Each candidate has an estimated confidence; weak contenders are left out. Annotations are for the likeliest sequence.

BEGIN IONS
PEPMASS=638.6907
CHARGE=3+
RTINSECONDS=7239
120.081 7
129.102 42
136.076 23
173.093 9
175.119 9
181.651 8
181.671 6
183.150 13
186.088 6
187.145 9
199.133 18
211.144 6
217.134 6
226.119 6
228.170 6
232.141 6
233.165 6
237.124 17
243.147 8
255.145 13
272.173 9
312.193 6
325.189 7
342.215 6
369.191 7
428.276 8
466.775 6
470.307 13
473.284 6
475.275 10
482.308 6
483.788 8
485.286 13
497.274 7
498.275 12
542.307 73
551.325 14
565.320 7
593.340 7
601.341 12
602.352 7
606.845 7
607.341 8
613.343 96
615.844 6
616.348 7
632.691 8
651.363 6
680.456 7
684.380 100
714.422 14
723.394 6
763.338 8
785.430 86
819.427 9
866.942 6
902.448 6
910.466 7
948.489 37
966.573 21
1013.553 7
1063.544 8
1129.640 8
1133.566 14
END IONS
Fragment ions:
- 175.12: y1 +R
- 272.17: y2 +P
- 485.29: y4 +VN
- 243.15: y4++
- 542.31: y5 +G
- 613.34: y6 +A
- 684.38: y7 +A
- 785.43: y8 +T
- 948.49: y9 +Y
- 1133.57: y11 +GQ
- 228.17: b2 +KV
- 342.22: b3 +N
- 470.31: b4 +K
- 680.46: b6 +PL
- 966.57: b9 +TGQ
- 483.79: b9++
- 1129.64: b10 +Y
- 565.32: b10++
- 615.84: b11++ +T
- 651.36: b12++ +A
- 255.15: y2-NH3
- 369.19: y3-NH3
- 211.14: b2-NH3
- 325.19: b3-NH3
- 475.28: b9-NH3++
- 606.85: b11-H2O++
- 607.34: b11-NH3++
- 632.69: prec-H2O+++
- 173.09: TA internal
- 186.09: GQ internal
- 312.19: PLT internal
- 497.27: PLTGQ internal
- 136.08: Imm-Y
- 616.35: b11++ iso1
Shortlist:
#1 KVNKPLTGQYTAAGVNPR [0.99]
Bonds covered: 13 of 17
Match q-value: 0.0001
Protein match: Large ribosomal subunit protein uL3 (rplC, P9WH87)
Protein positions: 61-78
Stretches of unproven order: K1-V2, P5-L6, G8-Q9, V15-N16

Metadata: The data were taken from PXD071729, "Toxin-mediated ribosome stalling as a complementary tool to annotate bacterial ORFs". Sample origin: Mycobacterium tuberculosis H37Rv. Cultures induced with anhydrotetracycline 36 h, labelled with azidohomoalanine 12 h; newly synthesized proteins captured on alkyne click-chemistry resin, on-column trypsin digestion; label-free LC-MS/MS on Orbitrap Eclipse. Proteolysis: trypsin. Measurements were performed with Orbitrap Eclipse as the instrument.